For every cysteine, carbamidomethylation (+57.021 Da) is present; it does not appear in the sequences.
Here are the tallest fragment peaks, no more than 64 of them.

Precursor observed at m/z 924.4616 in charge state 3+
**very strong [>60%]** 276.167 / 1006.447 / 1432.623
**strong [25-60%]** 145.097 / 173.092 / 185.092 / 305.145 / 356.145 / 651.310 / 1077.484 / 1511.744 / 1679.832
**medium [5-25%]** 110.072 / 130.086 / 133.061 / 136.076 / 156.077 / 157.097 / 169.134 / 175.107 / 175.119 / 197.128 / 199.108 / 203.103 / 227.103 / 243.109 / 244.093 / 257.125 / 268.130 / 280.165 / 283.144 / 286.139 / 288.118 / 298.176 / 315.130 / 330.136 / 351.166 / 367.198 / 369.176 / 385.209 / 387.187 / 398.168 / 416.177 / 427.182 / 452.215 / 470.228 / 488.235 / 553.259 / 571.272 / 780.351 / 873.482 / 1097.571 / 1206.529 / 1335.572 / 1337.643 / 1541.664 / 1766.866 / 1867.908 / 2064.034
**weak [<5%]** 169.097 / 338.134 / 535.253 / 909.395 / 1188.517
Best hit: TTTTTTTPVTSPAPSTESHSRPTGTVVG
Estimated probability: 0.90
Other candidates: none
PTMs: none | Molecular formula: C115H191N33O46 | Calculated monoisotopic mass: 2770.3621 Da | Mass error: +0.3 ppm | Explained intensity: 25% | Backbone bonds with an ion: 9 of 27 | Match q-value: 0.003
Interpreted peaks: 1511.744 -> y15 | 1679.832 -> y17 | 185.092 -> b2-H2O | 286.139 -> b3-H2O | 203.103 -> b2 | 387.187 -> b4-H2O | 1766.866 -> y18 | 298.176 -> internal TPV | 110.072 -> immonium H | 2064.034 -> y21 | 175.107 -> y2 | 1097.571 -> y11 | 280.165 -> internal TPV-H2O | 157.097 -> y2-H2O | 385.209 -> y8-NH3^2 | 488.235 -> b5-H2O | 1867.908 -> y19 | 873.482 -> y9

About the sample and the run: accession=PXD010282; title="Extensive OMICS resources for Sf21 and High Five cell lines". Species in the dataset: Spodoptera frugiperda and Trichoplusia ni. Sample details: strain: Sf21; material: cells; extract: tryptic peptides, high pH reversed-phase prefractionated; method: MaxQuant Andromeda peak list, HCD FTMS. Proteolysis was carried out with trypsin. Where isotope peaks gave a fragment's charge, it was converted to its singly charged m/z.